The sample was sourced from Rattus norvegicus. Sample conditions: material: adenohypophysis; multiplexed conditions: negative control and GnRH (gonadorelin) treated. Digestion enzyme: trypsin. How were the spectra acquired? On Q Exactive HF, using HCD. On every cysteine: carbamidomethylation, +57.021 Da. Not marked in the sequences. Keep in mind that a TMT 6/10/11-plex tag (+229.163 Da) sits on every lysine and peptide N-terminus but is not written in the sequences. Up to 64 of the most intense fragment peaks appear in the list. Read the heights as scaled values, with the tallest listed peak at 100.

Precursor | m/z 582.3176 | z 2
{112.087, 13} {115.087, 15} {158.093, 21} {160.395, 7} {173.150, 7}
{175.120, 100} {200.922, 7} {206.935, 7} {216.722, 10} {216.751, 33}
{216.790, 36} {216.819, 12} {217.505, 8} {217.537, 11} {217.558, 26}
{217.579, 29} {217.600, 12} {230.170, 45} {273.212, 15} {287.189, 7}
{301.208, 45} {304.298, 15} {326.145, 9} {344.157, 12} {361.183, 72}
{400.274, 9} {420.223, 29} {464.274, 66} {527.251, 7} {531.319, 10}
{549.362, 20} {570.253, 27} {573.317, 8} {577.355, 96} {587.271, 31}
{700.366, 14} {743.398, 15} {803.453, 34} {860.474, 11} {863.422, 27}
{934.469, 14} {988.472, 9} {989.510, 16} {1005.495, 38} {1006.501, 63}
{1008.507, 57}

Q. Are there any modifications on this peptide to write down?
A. Yes. Mods: deamidation on Q7.

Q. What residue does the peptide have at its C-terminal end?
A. Residue: arginine (R).

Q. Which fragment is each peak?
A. 175.12 y1, 361.18 y3, 700.37 y6, 863.42 y7, 301.21 b1, 464.27 b2, 577.36 b3, 803.45 b5, 860.47 b6, 989.51 b7, 158.09 y1-NH3, 344.16 y3-NH3, 570.25 y5-NH3, 273.21 a1, 549.36 a3, 573.32 p-H2O++, 112.09 immonium R-NH3, 230.17 whole tag

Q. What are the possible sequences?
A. AYIPEGQ(+0.98)R (0.99)

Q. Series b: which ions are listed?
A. b1, b2, b3, b5, b6 and b7.

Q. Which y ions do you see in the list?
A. y1, y3, y6 and y7.

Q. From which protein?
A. Somatotropin (Gh1, P01244), residues 60 to 67.